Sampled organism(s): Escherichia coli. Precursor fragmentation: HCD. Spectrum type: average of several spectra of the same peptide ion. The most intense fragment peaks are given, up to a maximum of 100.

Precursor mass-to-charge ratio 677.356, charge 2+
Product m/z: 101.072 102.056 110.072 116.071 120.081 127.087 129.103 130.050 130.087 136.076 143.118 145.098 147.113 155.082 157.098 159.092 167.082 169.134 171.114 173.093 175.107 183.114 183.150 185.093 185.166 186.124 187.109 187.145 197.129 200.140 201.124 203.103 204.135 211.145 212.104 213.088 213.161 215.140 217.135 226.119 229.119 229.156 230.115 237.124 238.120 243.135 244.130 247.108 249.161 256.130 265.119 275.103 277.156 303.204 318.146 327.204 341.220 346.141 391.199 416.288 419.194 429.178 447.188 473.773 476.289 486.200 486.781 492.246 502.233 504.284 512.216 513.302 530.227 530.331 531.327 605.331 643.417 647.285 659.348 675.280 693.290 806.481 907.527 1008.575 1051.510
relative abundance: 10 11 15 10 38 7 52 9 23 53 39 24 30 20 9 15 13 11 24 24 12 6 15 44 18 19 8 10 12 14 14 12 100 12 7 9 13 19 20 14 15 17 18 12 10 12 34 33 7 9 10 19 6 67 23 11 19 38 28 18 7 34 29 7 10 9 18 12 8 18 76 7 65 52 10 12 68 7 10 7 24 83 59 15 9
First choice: Q[Gln->pyro-Glu]YATTYINIVGK [very high]
Chemical formula: C63H96N14O19 | Calculated mass: 1352.6976 Da | Explained intensity: 66% | Bonds covered: 10 of 11 | Source protein: Nus factor SuhB (suhB, P0ADG4) | Position in protein: 163-174 | Order not fixed by the main ion series: Q1-Y2
Peak assignments: 204.135 y2, 806.481 y7, 643.417 y6, 303.204 y3, 530.227 b5-H2O, 907.527 y8, 136.076 imm(Y), 129.103 y1-H2O, 530.331 y5, 185.093 int(TT-H2O), 346.141 b3, 429.178 b4-H2O, 247.108 a2, 147.113 y1, 447.188 b4, 391.199 int(YIN), 145.098 int(AT-CO), 693.290 b6-H2O, 173.093 int(AT), 318.146 a3, 130.087 y1-NH3, 155.082 int(AT-H2O), 186.124 y2-H2O, 275.103 b2, 341.220 int(INI), 185.166 int(IV-CO), 416.288 y4, 504.284 int(YINI), 1008.575 y9, 213.161 int(IV), 203.103 int(TT), 492.246 int(TYIN), 175.107 int(TT-CO), 237.124 int(TY-CO), 327.204 int(NIV), 265.119 int(TY), 531.327 y5 iso1, 157.098 int(VG), 1051.510 b9, 187.109 y2-NH3, 419.194 a4, 513.302 y5-NH3, 249.161 int(YI-CO), 277.156 int(YI)